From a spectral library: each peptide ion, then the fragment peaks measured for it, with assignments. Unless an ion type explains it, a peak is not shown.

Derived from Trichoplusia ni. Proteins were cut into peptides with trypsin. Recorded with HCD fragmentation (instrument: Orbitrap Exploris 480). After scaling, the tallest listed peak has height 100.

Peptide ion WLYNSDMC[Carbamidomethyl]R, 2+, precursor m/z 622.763
mz 136.077 i 14 annotation immonium Y
mz 158.093 i 1 annotation y1-17
mz 159.093 i 40 annotation immonium W
mz 175.120 i 7 annotation y1
mz 202.083 i 1 annotation int(NS)
mz 272.177 i 64 annotation a2
mz 278.116 i 3 annotation int(YN)
mz 300.172 i 16 annotation b2
mz 317.111 i 1 annotation int(NSD)
mz 318.125 i 5 annotation y2-17
mz 335.151 i 3 annotation y2
mz 449.166 i 2 annotation y3-17
mz 466.193 i 22 annotation y3
mz 480.175 i 2 annotation int(YNSD)
mz 564.192 i 1 annotation y4-17
mz 581.221 i 7 annotation y4
mz 651.226 i 2 annotation y5-17
mz 668.253 i 18 annotation y5
mz 764.284 i 1 annotation y6-18
mz 765.270 i 8 annotation y6-17
mz 782.297 i 39 annotation y6
mz 927.350 i 3 annotation y7-18
mz 928.335 i 8 annotation y7-17
mz 945.361 i 100 annotation y7
mz 1041.419 i 3 annotation y8-17
mz 1058.445 i 33 annotation y8
Estimated confidence: 99%

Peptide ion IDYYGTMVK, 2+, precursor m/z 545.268
mz 129.103 i 12 annotation y1-18
mz 130.087 i 7 annotation y1-17
mz 136.077 i 100 annotation immonium Y
mz 147.114 i 16 annotation y1
mz 201.124 i 42 annotation a2
mz 228.172 i 3 annotation y2-18
mz 229.120 i 45 annotation b2
mz 233.097 i 3 annotation int(TM)
mz 246.182 i 17 annotation y2
mz 251.104 i 9 annotation int(DY-28)
mz 272.108 i 12 annotation int(GTM-18)
mz 279.099 i 6 annotation int(DY)
mz 290.118 i 9 annotation int(GTM)
mz 299.141 i 13 annotation int(YY-28)
mz 304.130 i 7 annotation int(YGT-18)
mz 322.142 i 10 annotation int(YGT)
mz 327.137 i 4 annotation int(YY)
mz 377.224 i 17 annotation y3
mz 384.157 i 3 annotation int(YYG)
mz 389.188 i 6 annotation int(GTMV)
mz 392.183 i 4 annotation b3
mz 442.164 i 4 annotation int(DYY)
mz 453.183 i 7 annotation int(YGTM)
mz 460.259 i 2 annotation y4-18
mz 478.272 i 9 annotation y4
mz 485.206 i 4 annotation int(YYGT)
mz 499.186 i 2 annotation int(DYYG)
mz 517.284 i 5 annotation y5-18
mz 535.294 i 43 annotation y5
mz 680.349 i 3 annotation y6-18
mz 698.359 i 51 annotation y6
mz 843.412 i 3 annotation y7-18
mz 861.422 i 53 annotation y7
mz 958.439 i 7 annotation y8-18
mz 976.451 i 63 annotation y8
Estimated confidence: 99%